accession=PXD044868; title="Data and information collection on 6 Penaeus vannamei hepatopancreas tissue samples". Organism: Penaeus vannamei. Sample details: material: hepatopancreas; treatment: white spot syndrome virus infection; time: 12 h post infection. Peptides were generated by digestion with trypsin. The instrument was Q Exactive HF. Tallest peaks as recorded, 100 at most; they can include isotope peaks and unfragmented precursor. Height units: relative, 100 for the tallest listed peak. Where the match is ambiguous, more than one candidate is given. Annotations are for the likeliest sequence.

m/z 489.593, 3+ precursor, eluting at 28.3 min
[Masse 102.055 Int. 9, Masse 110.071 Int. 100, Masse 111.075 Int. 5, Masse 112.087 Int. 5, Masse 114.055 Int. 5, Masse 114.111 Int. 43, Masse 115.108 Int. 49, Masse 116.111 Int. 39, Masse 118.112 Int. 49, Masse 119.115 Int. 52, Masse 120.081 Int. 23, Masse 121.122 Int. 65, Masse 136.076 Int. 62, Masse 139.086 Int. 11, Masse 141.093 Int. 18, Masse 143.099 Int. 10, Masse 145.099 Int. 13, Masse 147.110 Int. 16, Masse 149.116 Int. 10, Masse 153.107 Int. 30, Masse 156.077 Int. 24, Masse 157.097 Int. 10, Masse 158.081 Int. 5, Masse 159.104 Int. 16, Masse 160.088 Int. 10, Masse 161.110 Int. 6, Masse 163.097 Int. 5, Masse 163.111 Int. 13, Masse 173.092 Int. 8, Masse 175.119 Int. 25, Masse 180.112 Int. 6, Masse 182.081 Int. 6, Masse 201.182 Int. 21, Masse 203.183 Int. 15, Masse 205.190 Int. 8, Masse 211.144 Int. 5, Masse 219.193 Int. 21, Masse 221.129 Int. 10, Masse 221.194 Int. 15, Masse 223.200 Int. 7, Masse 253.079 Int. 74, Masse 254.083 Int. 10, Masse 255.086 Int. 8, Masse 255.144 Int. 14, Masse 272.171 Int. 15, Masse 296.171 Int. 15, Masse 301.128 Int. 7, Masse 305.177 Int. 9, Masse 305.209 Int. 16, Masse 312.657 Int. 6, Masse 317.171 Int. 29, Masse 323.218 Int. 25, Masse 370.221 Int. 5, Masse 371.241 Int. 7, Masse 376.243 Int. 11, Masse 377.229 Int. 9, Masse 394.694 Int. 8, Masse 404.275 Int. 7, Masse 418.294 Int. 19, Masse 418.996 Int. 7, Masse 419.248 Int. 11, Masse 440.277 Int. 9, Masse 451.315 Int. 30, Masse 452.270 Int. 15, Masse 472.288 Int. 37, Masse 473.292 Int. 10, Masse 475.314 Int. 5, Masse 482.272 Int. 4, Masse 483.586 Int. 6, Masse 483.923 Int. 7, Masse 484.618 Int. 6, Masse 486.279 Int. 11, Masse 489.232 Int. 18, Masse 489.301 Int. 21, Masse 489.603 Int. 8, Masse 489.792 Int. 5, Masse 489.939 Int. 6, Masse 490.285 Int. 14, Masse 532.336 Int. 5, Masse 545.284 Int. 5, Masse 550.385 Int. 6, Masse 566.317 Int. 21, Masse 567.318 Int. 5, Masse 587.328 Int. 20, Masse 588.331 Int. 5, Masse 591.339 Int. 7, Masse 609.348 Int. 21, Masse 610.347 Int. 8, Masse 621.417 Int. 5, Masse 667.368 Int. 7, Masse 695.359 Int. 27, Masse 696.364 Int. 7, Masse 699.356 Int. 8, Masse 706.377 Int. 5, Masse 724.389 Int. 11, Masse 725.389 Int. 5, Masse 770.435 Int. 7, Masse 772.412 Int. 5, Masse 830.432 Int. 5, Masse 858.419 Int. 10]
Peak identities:
immonium H: 110.071
reporter: 121.122
immonium Y: 136.076
reporter: 119.115
reporter: 118.112
reporter: 115.108
reporter: 114.111
reporter: 116.111
y4: 472.288
b3: 695.359
y1: 175.119
b2: 566.317
y5: 609.348
y2: 272.171
y5-H2O^2: 296.171
y2-NH3: 255.144
y4 isotope: 473.292
b4: 858.419
immonium E: 102.055
y5^2: 305.177
y5 isotope: 610.347
y3: 371.241
y5-H2O: 591.339
a3: 667.368
b3 isotope: 696.364
p-NH3^3: 483.923
p-H2O^3: 483.586
y6: 772.412
b2 isotope: 567.318
a4: 830.432
immonium H isotope: 111.075
immonium R-NH3: 112.087
ID: [+304.2054]-FNEYHTVPR, probability 0.99
Modified residues: an iTRAQ 8-plex tag on the N-terminus; Intensity explained: 47%; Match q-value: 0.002; Protein: Chitin-binding type-2 domain-containing protein (C7M84_008580, A0A3R7PPG5); Location: 71-79; Taxon: Penaeus vannamei; Measured neutral mass: 1465.757 Da; Termini: one end was not made by the enzyme